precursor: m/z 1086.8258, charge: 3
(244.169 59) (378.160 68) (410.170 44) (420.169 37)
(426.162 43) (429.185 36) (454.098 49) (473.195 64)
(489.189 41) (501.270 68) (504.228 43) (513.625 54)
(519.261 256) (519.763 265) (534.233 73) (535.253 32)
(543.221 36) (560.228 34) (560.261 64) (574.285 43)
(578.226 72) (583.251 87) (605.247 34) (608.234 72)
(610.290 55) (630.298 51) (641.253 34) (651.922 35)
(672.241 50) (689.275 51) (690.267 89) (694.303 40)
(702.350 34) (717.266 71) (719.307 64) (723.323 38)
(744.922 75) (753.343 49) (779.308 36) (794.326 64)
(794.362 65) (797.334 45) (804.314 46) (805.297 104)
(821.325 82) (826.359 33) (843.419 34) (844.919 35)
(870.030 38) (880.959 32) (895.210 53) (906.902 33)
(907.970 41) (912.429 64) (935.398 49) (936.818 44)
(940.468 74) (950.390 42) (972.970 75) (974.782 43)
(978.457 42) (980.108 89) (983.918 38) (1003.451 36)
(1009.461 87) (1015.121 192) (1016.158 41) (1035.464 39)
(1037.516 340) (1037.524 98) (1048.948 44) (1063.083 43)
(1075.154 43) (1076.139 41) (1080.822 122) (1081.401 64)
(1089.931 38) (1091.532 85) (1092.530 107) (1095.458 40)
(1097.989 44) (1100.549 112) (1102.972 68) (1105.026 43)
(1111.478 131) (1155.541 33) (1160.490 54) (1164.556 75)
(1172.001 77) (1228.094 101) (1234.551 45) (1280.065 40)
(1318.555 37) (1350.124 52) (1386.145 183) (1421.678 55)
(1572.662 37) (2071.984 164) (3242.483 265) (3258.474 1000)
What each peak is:
244.169	y2
489.189	b5
501.270	y5
519.261	y11++
519.763	y11++ M+1
560.228	b6
574.285	y12-H2O++
630.298	y6
672.241	b7-NH3
689.275	b7
702.350	y14-H2O++
804.314	b8
843.419	y9
940.468	y10
1037.524	y11
1080.822	precursor-H2O+++
1091.532	y20-NH3++
1102.972	b19-NH3++
1111.478	b19++
1155.541	y21-NH3++
1228.094	y22++
1350.124	y24++
1421.678	y14
1572.662	b14
3258.474	precursor
Call: SESGQAEDQQQQQQHQQQQPPAAAEGEAPK (90%)
Calculated monoisotopic mass: 3257.4570 Da
Share of listed intensity explained: 37%
Cleavages seen: 12 of 29
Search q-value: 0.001
Taxon: Saccharomyces cerevisiae
Cleavage: one end was not made by the enzyme

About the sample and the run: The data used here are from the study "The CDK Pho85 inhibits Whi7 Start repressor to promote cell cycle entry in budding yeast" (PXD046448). The sample was sourced from Saccharomyces cerevisiae. Phosphoproteomics of budding yeast comparing wild-type and pho85 deletion cells expressing GAL1-driven WHI7-HA induced with beta-estradiol. Whi7 was immunoprecipitated and phosphopeptides were enriched to find Pho85-dependent phosphorylation. Digestion protease: trypsin.